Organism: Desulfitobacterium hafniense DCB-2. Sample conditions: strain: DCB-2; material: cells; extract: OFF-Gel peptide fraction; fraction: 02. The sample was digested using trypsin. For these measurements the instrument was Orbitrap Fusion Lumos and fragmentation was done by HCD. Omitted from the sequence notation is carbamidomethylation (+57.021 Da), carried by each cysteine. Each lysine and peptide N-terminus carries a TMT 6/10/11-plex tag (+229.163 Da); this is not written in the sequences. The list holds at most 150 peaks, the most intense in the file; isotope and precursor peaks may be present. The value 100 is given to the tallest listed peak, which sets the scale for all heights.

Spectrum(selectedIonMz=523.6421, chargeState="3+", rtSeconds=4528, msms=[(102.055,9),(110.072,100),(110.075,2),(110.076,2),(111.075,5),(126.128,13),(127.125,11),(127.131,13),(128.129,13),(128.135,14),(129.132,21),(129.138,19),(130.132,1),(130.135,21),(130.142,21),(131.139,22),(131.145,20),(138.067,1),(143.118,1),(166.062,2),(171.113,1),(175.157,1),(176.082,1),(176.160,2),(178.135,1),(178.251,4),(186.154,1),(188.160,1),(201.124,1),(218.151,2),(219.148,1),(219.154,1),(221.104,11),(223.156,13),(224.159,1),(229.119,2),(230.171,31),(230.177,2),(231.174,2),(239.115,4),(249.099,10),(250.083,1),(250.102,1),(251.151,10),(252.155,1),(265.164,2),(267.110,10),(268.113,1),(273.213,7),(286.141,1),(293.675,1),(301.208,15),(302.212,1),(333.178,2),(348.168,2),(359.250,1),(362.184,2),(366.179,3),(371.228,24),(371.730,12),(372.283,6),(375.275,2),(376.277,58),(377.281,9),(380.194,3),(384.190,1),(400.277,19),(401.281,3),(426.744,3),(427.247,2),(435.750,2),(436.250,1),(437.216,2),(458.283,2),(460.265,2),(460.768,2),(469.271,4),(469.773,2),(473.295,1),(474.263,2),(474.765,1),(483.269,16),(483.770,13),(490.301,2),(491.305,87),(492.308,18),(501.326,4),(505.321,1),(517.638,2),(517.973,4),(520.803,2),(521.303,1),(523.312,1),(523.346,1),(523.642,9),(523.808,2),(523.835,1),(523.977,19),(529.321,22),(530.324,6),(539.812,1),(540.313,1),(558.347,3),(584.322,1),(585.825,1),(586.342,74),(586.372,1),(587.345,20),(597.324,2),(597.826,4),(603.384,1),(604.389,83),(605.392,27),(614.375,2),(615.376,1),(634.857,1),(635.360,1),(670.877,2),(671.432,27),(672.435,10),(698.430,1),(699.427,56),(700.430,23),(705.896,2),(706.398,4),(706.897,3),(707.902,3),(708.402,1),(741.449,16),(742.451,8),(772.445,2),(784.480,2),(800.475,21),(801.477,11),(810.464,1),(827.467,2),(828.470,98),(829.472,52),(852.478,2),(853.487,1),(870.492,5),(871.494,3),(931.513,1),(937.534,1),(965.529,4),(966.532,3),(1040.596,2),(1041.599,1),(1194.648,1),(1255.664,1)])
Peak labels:
ion	m/z
imm(H)	110.072
b6	828.470
y2	491.305
y3	604.389
b4	586.342
y1	376.277
b5	699.427
b6 M+1	829.472
tag ion	230.171
a5	671.432
y3 M+1	605.392
y4^2	371.228
b5 M+1	700.430
b3	529.321
tag reporter	131.139
tag reporter	130.142
tag reporter	129.132
a6	800.475
tag reporter	130.135
b4 M+1	587.345
tag reporter	131.145
b2	400.277
tag reporter	129.138
y2 M+1	492.308
y4	741.449
b7^2	483.269
b1	301.208
tag reporter	128.135
tag reporter	127.131
b7^2 M+1	483.770
tag reporter	126.128
tag reporter	128.129
internal HL-28	223.156
y4^2 M+1	371.730
tag reporter	127.125
a6 M+1	801.477
internal HL	251.151
a5 M+1	672.435
internal EH-18	249.099
internal EH	267.110
y1 M+1	377.281
parent^3	523.642
imm(E)	102.055
y4 M+1	742.451
a1	273.213
a2	372.283
b3 M+1	530.324
imm(H) M+1	111.075
y5	870.492
b7	965.529
internal EH-28	239.115
a3	501.326
b2 M+1	401.281
a4	558.347
internal HLD	366.179
b7 M+1	966.532
y5-18^2	426.744
internal LEH	380.194
y5 M+1	871.494
b9^2	597.324
tag ion M+1	231.174
y7	1040.596
b7-18^2	474.263
y5^2	435.750
y5-18	852.478
y7^2	520.803
y5-18^2 M+1	427.247
internal GLEH	437.216
internal VE	229.119
internal LEH-18	362.184
parent-18^3	517.638
y7^2 M+1	521.303
y2-18	473.295
b6-18	810.464
internal GL-28	143.118
internal HL-28 M+1	224.159
y5^2 M+1	436.250
y7 M+1	1041.599
internal EH M+1	268.113
internal VEG	286.141
a7	937.534
internal VE-28	201.124
b7-18^2 M+1	474.765
internal GL	171.113
internal HL M+1	252.155
b8^2 M+1	540.313
b1 M+1	302.212
y1-17	359.250
internal EH-18 M+1	250.102
y9^2 M+1	635.360
tag reporter	130.132
y5-18 M+1	853.487
b8^2	539.812
y9^2	634.857
Rank 1: AVEGLEHLDK
Estimated confidence: 0.99
Not ruled out: none found
Taxon: Desulfitobacterium hafniense
Precursor neutral mass: 1567.904 Da
Stretches of unproven order: none